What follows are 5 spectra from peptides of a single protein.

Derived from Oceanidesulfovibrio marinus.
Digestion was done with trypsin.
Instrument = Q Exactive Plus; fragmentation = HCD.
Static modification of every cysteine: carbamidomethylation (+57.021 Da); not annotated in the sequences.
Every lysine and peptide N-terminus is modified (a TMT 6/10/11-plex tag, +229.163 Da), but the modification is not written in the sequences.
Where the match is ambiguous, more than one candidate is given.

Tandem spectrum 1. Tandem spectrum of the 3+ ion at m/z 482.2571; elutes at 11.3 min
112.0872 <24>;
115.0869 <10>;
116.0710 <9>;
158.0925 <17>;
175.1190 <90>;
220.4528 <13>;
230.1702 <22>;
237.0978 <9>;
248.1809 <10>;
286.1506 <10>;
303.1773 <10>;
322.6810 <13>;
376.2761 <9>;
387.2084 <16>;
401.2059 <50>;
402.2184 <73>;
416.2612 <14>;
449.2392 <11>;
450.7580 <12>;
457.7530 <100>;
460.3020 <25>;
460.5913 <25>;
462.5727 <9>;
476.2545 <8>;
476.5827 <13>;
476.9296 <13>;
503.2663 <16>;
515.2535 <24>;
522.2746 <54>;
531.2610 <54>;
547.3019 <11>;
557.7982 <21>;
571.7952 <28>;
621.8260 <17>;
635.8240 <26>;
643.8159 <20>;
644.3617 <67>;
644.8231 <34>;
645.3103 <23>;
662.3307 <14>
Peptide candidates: {"GDENRPMLQR": "firm"}
Peak annotations: {"y1": 175.1190, "y2": 303.1773, "y3": 416.2612, "y4": 547.3019, "y5 2+": 322.6810, "y7 2+": 457.7530, "y8 2+": 522.2746, "b2": 402.2184, "b3": 531.2610, "b4": 645.3103, "b5 2+": 401.2059, "b7 2+": 515.2535, "b8 2+": 571.7952, "b9 2+": 635.8240, "y1-NH3": 158.0925, "y2-NH3": 286.1506, "y7-NH3 2+": 449.2392, "a3": 503.2663, "precursor-H2O 3+": 476.2545, "precursor-NH3 3+": 476.5827, "immonium R-NH3": 112.0872, "cleaved tag": 230.1702}

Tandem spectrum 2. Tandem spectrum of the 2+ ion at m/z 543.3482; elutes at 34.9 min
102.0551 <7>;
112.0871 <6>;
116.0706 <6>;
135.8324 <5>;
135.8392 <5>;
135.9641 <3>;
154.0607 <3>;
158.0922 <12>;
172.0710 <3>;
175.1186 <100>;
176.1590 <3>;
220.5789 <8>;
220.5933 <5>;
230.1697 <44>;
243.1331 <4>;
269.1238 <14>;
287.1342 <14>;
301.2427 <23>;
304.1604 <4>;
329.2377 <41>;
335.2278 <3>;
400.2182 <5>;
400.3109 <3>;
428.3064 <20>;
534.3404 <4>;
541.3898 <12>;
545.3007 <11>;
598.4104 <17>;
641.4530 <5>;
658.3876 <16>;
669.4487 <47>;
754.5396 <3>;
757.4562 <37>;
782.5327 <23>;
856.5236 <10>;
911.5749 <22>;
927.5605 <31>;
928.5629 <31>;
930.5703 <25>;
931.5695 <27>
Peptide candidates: {"VVLGAIER": "firm"}
Peak annotations: {"y1": 175.1186, "y2": 304.1604, "y5": 545.3007, "y6": 658.3876, "y7": 757.4562, "b1": 329.2377, "b2": 428.3064, "b3": 541.3898, "b4": 598.4104, "b5": 669.4487, "b6": 782.5327, "b7": 911.5749, "y1-NH3": 158.0922, "y2-NH3": 287.1342, "y3-NH3": 400.2182, "a1": 301.2427, "a2": 400.3109, "a5": 641.4530, "a6": 754.5396, "precursor-H2O 2+": 534.3404, "int(IE)": 243.1331, "immonium E": 102.0551, "immonium R-NH3": 112.0871, "cleaved tag": 230.1697}

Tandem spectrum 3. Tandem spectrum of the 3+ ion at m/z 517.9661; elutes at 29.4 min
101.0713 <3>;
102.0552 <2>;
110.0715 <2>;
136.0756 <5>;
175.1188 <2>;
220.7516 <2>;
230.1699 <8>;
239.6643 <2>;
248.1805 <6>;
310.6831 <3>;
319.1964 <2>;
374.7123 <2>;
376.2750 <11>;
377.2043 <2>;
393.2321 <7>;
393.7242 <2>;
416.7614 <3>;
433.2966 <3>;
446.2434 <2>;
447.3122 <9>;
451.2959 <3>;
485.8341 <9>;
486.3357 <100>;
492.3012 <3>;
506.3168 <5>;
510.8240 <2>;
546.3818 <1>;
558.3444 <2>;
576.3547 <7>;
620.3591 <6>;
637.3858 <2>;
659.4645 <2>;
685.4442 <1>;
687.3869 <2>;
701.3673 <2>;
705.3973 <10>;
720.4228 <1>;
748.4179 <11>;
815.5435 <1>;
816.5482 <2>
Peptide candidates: {"YLNQVEEAK": "firm"}
Peak annotations: {"y1": 376.2750, "y2": 447.3122, "y3": 576.3547, "y4": 705.3973, "b1": 393.2321, "b2": 506.3168, "b3": 620.3591, "b4": 748.4179, "y3-H2O": 558.3444, "y4-H2O": 687.3869, "a4": 720.4228, "immonium Q": 101.0713, "immonium E": 102.0552, "immonium Y": 136.0756, "cleaved tag": 230.1699}

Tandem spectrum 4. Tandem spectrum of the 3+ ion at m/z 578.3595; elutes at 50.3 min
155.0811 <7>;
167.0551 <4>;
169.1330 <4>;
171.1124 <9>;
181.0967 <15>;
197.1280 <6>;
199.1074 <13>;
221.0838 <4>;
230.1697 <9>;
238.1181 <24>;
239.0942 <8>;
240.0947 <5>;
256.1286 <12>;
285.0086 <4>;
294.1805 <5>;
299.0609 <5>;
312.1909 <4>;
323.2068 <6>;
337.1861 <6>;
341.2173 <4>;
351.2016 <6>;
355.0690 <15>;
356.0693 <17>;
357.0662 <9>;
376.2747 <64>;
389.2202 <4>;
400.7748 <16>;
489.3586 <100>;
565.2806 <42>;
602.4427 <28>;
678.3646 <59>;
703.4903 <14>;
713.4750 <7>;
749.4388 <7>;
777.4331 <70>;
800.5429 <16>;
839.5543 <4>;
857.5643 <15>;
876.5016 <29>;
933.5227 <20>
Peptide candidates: {"GYDIVVGPTILK": "firm"}
Peak annotations: {"y1": 376.2747, "y2": 489.3586, "y3": 602.4427, "y4": 703.4903, "y5": 800.5429, "y5 2+": 400.7748, "y6": 857.5643, "b3": 565.2806, "b4": 678.3646, "b5": 777.4331, "b6": 876.5016, "b7": 933.5227, "y6-H2O": 839.5543, "a5": 749.4388, "int(GP)": 155.0811, "int(PT-CO)": 171.1124, "int(PT-H2O)": 181.0967, "int(PT)": 199.1074, "int(GPT-H2O)": 238.1181, "int(GPT)": 256.1286, "int(PTI-H2O)": 294.1805, "int(PTI)": 312.1909, "cleaved tag": 230.1697}

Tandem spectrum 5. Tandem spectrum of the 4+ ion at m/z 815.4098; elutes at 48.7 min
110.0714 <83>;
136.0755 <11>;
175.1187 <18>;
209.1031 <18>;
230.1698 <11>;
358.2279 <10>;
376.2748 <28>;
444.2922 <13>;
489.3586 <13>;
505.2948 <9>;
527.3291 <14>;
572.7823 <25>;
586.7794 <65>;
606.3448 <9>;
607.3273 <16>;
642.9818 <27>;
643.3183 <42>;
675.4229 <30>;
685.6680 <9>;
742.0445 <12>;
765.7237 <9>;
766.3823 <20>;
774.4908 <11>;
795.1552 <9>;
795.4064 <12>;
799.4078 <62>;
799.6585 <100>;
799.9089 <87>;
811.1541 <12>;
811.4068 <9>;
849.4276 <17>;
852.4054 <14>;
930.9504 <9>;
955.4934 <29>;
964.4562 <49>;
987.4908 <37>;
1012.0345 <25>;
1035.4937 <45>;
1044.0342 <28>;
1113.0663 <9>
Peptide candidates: {"QFTQDDAHILCRPDQLEEEIM[+15.9949]GVIR": "firm"}
Peak annotations: {"y1": 175.1187, "y4": 444.2922, "y15 2+": 930.9504, "y16 2+": 987.4908, "y17 2+": 1044.0342, "y18 3+": 742.0445, "y19 3+": 765.7237, "b1": 358.2279, "b2": 505.2948, "b3": 606.3448, "b5": 849.4276, "b6": 964.4562, "b7": 1035.4937, "b8 2+": 586.7794, "b9 2+": 643.3183, "b14 3+": 642.9818, "b15 3+": 685.6680, "b17 3+": 766.3823, "b19 3+": 852.4054, "y5-CH4SO": 527.3291, "y16-CH4SO 2+": 955.4934, "y17-CH4SO 2+": 1012.0345, "precursor-CH4SO 4+": 799.4078, "precursor-NH3 4+": 811.1541, "int(AH)": 209.1031, "immonium H": 110.0714, "cleaved tag": 230.1698, "precursor-CH4SO 4+ iso1": 799.6585, "precursor-CH4SO 4+ iso2": 799.9089, "precursor-NH3 4+ iso1": 811.4068}

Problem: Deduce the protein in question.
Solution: Threonine--tRNA ligase (thrS, A0ABX6NJM7).

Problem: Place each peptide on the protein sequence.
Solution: GDENRPMLQR (206-215), YLNQVEEAK (230-238), GYDIVVGPTILK (288-299), QFTQDDAHILCRPDQLEEEIMGVIR (377-401), VVLGAIER (511-518).

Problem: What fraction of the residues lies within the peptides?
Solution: They account for 64 of the protein's 651 residues (10%).